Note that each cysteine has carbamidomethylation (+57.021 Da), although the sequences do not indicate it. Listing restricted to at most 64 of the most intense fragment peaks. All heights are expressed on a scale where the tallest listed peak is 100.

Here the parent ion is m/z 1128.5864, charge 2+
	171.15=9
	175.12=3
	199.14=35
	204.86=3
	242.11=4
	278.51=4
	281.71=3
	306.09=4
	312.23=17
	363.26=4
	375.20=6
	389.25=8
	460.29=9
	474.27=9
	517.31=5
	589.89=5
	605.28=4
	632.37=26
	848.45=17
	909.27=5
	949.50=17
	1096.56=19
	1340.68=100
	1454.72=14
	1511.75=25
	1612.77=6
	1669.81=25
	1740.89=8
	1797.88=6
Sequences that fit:
  VVIFGAGTGNPFFTTDTAATLR [confident, 99%]
Monoisotopic mass: 2255.1586 Da
Matched intensity: 83%
Bonds covered: 14 of 21
Precursor neutral mass: 2255.158 Da
Assigned peaks:
171.15	a2
175.12	y1
199.14	b2
312.23	b3
389.25	y3
460.29	y4
632.37	y6
848.45	y8
949.50	y9
1096.56	y10
1340.68	y12
1454.72	y13
1511.75	y14
1669.81	y16
1797.88	y18

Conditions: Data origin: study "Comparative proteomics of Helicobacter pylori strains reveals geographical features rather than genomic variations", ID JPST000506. Conditions of this sample: organism: Helicobacter pylori. The enzyme used for digestion was trypsin.